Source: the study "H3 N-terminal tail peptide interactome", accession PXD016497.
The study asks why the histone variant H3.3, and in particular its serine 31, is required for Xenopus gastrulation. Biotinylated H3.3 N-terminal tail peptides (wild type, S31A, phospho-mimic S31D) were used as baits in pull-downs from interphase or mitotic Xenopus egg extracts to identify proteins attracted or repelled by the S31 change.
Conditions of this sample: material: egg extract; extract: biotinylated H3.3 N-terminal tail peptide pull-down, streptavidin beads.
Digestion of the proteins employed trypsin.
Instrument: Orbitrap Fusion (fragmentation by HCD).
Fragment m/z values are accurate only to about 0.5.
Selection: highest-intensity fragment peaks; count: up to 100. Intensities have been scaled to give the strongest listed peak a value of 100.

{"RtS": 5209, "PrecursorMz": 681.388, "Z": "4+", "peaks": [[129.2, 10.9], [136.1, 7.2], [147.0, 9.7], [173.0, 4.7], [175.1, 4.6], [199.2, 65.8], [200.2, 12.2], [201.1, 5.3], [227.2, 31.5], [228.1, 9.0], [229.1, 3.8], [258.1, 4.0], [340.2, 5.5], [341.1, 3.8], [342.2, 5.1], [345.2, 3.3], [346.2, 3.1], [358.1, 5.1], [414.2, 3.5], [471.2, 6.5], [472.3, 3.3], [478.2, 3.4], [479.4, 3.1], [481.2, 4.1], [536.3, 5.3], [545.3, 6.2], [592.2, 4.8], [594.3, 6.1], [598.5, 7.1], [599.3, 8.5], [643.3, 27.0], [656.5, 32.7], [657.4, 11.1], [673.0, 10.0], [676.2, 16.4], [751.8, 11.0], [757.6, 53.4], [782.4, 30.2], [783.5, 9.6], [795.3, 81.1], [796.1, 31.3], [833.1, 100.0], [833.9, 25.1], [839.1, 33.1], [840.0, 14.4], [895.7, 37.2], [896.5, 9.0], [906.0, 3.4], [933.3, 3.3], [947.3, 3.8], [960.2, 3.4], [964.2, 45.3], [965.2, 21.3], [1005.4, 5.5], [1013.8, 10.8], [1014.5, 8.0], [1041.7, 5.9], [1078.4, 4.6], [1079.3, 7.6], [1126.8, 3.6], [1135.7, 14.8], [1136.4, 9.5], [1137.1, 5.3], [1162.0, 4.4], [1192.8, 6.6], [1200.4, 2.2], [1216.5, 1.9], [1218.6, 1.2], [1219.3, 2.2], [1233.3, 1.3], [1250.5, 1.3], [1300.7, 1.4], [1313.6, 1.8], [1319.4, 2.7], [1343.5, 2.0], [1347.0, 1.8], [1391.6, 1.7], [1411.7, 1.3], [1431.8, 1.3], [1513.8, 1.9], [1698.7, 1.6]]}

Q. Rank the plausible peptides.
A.
  LIILDEVHLLHDDRGPVLESLVAR 0.99

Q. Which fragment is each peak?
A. 175.1 [y1+], 199.2 [a2+], 227.2 [b2+], 340.2 [b3+], 345.2 [y3+], 545.3 [y5+], 599.3 [y11++], 643.3 [y17+++], 656.5 [y12++], 676.2 [y18+++], 751.8 [y20-H2O+++ or y20-NH3+++], 757.6 [y20+++], 782.4 [y14++], 795.3 [y21+++], 833.1 [y22+++ or b14-H2O++], 839.1 [y15++], 895.7 [y16++], 964.2 [y17++], 1013.8 [y18++], 1078.4 [y19++], 1135.7 [y20++], 1411.7 [b12+]

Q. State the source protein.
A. U5 small nuclear ribonucleoprotein 200 kDa helicase (snrnp200.L, A0A8J1MMC2), residues 610 to 633 (other genes whose proteins hold it: 2).

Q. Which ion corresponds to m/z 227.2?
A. m/z 227.2 is identified as b2+, representing the first 2 residues (LI), charge 1+.

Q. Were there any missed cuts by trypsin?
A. 1 found, after R14.